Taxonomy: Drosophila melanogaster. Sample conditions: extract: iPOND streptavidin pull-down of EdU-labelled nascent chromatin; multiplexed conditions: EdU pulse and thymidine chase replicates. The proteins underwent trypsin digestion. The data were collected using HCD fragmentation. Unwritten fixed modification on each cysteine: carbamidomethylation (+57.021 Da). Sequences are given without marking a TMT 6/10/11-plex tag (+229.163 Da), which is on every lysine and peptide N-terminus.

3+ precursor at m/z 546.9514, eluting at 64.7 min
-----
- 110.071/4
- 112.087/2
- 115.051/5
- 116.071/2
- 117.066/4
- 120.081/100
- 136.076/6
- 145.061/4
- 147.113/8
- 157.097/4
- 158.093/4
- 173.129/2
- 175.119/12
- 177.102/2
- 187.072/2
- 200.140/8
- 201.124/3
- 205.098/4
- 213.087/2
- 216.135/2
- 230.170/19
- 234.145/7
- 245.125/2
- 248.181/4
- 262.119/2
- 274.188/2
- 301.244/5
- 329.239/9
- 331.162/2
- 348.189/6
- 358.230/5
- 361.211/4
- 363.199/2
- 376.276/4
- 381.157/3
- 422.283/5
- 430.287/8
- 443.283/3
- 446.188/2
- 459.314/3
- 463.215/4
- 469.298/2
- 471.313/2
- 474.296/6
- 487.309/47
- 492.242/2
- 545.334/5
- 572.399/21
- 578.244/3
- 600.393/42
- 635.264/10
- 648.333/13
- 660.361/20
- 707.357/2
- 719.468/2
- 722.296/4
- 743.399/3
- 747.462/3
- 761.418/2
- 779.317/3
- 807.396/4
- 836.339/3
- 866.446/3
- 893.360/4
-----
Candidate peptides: {"MLADM(ox)AIGVETSR": "99%"}
Mods: oxidation on M5
Calculated mass: 1637.8320 Da
Precursor mass error: +0.2 ppm
Cleavages seen: 10 of 12
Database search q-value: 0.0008
Organism: Drosophila melanogaster
Precursor neutral mass: 1637.832 Da
Specificity: one end was not made by the enzyme
Order not shown by the fragments: G8-V9, T11-S12
Fragment assignments:
  175.119 y1
  363.199 y3
  492.242 y4
  648.333 y6
  761.418 y7
  361.211 b1
  474.296 b2
  545.334 b3
  660.361 b4
  807.396 b5
  158.093 y1-NH3
  245.125 y2-NH3
  743.399 b5-CH4SO
  112.087 imm(R-NH3)
  230.170 intact tag